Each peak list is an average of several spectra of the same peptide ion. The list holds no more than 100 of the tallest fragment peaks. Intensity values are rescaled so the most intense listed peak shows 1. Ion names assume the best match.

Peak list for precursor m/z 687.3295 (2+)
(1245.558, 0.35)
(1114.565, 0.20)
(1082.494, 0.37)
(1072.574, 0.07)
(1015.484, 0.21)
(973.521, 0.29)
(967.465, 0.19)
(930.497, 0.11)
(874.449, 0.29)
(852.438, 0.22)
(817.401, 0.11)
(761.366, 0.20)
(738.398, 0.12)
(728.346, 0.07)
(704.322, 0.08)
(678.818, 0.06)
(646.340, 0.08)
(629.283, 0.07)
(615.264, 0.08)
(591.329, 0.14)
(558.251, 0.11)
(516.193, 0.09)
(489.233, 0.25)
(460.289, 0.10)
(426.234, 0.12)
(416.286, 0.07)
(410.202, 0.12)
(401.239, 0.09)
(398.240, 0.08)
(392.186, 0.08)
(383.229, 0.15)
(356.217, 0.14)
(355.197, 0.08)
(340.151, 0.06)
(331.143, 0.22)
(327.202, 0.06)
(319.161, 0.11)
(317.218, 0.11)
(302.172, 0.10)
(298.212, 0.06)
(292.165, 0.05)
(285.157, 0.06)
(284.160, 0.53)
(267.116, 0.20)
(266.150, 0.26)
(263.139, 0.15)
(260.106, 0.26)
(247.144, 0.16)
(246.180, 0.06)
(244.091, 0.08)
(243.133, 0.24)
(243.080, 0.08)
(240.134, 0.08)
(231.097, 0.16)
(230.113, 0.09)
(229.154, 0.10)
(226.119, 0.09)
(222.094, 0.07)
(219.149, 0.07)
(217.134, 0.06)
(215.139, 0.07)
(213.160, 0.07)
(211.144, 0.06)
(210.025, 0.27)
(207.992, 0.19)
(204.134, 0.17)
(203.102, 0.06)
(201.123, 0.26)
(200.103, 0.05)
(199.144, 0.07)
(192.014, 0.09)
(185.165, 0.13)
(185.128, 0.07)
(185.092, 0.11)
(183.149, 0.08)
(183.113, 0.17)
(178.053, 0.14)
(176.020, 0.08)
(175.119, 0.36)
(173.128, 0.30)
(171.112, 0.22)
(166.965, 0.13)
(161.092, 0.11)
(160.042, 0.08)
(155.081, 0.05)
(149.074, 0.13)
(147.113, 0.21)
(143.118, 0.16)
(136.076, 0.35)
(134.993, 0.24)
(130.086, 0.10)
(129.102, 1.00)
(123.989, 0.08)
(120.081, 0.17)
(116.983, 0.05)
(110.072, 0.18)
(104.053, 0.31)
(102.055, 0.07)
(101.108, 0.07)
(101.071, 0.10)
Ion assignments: y1 at 175.12; y4 at 460.29; y5 at 591.33; y6 at 738.40; y7 at 852.44; y8 at 967.47; y9 at 1082.49; y10 at 1245.56; b2 at 292.17; a1 at 101.11; precursor-NH3 2+ at 678.82; immonium M at 104.05; immonium F at 120.08; immonium Y at 136.08
ID: KYDDNFMSVVR (confidence 0.99)
Modified residues: none; Formula: C60H92N16O19S; Share of listed intensity explained: 19%; Bond coverage: 8 of 10; From protein: D-galactose/methyl-galactoside binding periplasmic protein MglB (mglB, P0AEE5); Position in protein: 34-44

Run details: Sample species: Escherichia coli. Fragmentation mode: HCD.